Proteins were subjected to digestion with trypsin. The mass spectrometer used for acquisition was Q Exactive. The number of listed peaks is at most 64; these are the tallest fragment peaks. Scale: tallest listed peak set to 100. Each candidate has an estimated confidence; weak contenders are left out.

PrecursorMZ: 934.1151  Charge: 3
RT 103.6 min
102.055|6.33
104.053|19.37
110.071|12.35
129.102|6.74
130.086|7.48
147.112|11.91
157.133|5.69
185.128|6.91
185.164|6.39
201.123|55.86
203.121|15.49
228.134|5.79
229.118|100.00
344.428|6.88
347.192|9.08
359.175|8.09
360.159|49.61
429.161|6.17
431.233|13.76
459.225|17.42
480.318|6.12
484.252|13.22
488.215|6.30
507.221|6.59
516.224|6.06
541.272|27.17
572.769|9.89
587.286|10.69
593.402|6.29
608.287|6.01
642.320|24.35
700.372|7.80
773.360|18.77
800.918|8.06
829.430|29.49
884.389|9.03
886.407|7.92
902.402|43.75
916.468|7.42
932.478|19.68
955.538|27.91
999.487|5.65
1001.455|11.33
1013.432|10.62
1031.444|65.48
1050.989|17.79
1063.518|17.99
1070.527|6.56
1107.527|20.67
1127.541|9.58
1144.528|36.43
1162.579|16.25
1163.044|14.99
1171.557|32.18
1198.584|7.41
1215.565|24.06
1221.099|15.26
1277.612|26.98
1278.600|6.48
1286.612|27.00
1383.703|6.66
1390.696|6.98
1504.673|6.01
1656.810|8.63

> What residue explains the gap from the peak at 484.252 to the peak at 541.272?
The spacing of 57.020 matches glycine (G), whose residue mass is 57.021.

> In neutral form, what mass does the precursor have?
Result 2799.323 Da; calc: (m/z − 1.00728) × 3.

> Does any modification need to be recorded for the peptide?
Negative.

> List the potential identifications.
VEMVQIVRPEDSMAALEEMTGHAEK
Posterior probability: 99%
Next best: n/a

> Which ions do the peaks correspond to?
102.055 -> Imm-E; 104.053 -> Imm-M; 110.071 -> Imm-H; 129.102 -> y1-H2O; 130.086 -> y1-NH3; 147.112 -> y1; 157.133 -> internal-AL-CO; 185.128 -> internal-AL; 201.123 -> a2; 228.134 -> internal-VQ; 229.118 -> b2; 347.192 -> y3; 359.175 -> internal-MVQ; 360.159 -> b3; 429.161 -> internal-PEDS; 431.233 -> a4; 459.225 -> b4; 484.252 -> y4; 488.215 -> internal-EMVQ; 507.221 -> y9-H2O++; 516.224 -> y9++; 541.272 -> y5; 572.769 -> y10++; 587.286 -> b5; 608.287 -> y11++; 642.320 -> y6; 700.372 -> b6; 773.360 -> y7; 884.389 -> y8-H2O; 902.402 -> y8; 955.538 -> b8; 1001.455 -> y18++; 1013.432 -> y9-H2O; 1031.444 -> y9; 1050.989 -> y19++; 1107.527 -> y20++; 1144.528 -> y10; 1163.044 -> y21-NH3++; 1171.557 -> y21++; 1215.565 -> y11; 1221.099 -> y22++; 1277.612 -> y23-H2O++; 1286.612 -> y12; 1383.703 -> b12; 1504.673 -> y14; 1656.810 -> b15

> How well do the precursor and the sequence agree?
The expected m/z is 934.1153, making the error -0.2 ppm.

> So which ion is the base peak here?
The peak at m/z 229.118 comes from b2, that is, the first 2 residues (VE), charge 1+.

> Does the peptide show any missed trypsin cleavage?
None were missed.

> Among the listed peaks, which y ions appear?
y1, y3, y4, y5, y6, y7, y8, y9, y10, y11, y12, y14, y18, y19, y20, y21 and y22.